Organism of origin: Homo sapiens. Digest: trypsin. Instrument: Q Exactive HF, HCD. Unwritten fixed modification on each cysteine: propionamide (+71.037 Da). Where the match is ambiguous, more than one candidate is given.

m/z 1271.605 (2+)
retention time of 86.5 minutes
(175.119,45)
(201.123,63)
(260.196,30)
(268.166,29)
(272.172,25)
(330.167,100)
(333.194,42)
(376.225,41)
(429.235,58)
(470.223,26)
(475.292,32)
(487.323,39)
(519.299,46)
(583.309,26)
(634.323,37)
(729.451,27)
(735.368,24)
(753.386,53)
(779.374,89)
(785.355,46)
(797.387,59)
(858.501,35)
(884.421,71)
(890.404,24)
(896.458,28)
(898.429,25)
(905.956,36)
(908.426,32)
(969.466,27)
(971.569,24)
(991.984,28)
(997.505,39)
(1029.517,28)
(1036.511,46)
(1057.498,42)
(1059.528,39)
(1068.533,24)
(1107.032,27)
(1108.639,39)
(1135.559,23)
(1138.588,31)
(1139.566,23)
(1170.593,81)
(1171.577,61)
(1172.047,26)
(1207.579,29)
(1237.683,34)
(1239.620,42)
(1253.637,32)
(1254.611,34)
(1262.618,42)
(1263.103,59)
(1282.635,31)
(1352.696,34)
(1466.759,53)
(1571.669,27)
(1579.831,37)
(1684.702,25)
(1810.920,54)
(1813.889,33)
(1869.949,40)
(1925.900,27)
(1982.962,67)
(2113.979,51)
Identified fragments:
mz,ion
201.123,b2
260.196,y2
330.167,b3
429.235,b4
487.323,y5
729.451,y7
858.501,y8
905.956,y16(2+)
971.569,y9
991.984,y18(2+)
1057.498,y19(2+)
1107.032,y20(2+)
1108.639,y10
1171.577,y21(2+)
1237.683,y11
1262.618,parent-18(2+)
1263.103,parent-17(2+)
1352.696,y12
1466.759,y13
1571.669,b14
1579.831,y14
1684.702,b15
1810.920,y16
1925.900,y17
1982.962,y18
2113.979,y19
Leading candidate: SIEVMGDGCLNDEHLEELGGILK
Probability: 90%
PTMs: only the fixed ones
Cleavages seen: 16 of 22
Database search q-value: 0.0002
From protein: Ran-binding protein 6 (RANBP6, O60518)
Location: 784-806
Residues the ladder does not order: S1-I2, G8-C9, E17-L18, G19-I21, L22-K23